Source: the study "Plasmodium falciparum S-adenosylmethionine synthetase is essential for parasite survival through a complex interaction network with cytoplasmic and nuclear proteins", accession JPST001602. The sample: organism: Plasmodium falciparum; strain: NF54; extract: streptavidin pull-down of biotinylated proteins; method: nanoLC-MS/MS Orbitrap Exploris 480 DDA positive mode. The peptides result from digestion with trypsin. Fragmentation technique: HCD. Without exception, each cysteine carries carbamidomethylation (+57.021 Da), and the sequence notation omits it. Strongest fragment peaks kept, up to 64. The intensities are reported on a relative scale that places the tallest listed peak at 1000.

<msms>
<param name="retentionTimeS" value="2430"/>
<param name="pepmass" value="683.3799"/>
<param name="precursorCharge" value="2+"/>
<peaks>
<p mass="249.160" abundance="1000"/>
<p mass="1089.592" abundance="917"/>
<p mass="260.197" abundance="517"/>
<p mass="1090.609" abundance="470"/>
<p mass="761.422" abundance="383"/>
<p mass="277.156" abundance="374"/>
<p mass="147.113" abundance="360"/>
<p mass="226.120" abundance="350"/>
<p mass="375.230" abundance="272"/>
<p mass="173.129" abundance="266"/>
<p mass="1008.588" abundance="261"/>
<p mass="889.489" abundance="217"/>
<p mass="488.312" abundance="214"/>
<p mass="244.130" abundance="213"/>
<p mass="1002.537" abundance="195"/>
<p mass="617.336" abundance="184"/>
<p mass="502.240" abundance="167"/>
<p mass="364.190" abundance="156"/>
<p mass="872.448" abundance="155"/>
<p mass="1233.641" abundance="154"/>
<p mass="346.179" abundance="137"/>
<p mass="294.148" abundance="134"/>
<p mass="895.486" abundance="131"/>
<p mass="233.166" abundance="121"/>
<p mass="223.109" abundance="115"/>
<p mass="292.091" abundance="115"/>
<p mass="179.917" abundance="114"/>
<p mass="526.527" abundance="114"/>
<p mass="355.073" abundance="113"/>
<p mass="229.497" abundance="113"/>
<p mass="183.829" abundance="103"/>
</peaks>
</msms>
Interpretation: LYSLQCILDIK
Confidence: 99%
PTMs: only the fixed ones | Elemental formula: C62H104N14O18S | Calculated monoisotopic mass: 1364.7374 Da | Precursor mass error: +5.8 ppm | Explained intensity: 58% | Bond coverage: 8 of 10 | Measured neutral mass: 1364.745 Da
Fragment ions: y(1) +K 147.113, y(2) +I 260.197, y(3) +D 375.230, y(4) +L 488.312, y(6) +CI 761.422, y(7) +Q 889.489, y(9) +SL 1089.592, b(2) +LY 277.156, b(3) +S 364.190, y(7)-17 872.448, b(3)-18 346.179, a(2) 249.160